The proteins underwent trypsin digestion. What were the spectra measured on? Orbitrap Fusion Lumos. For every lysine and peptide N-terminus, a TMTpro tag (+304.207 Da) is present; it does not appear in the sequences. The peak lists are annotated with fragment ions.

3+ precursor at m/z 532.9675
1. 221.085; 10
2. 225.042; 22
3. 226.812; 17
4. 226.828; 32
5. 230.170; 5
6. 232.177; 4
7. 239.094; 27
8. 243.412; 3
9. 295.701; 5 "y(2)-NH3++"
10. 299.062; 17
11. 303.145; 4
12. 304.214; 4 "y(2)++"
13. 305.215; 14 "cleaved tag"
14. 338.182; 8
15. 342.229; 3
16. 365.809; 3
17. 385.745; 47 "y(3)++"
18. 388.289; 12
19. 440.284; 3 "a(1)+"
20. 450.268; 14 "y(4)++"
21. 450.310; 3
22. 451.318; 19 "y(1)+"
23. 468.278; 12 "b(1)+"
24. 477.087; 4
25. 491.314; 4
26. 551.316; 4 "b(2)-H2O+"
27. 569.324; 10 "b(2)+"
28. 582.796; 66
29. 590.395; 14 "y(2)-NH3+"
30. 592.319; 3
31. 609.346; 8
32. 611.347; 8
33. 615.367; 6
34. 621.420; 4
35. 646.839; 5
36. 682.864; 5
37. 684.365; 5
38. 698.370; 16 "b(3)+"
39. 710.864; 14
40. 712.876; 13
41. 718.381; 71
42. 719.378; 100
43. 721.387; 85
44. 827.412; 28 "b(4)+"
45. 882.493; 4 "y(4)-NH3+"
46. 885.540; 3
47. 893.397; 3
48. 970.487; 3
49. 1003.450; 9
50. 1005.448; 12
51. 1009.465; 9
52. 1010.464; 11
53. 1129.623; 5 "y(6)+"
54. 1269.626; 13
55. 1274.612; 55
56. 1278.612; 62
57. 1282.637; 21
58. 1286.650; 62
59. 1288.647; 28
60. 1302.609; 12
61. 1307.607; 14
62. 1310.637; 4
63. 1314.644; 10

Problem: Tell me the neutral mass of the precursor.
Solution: A neutral mass of 1595.881 Da follows from (m/z − 1.00728) × 3.

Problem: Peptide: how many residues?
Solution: Residue count: 7.

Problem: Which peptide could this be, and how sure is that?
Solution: YTEEYRK (0.99)

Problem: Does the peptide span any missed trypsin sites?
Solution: Yes, 1; the enzyme did not cut after R6.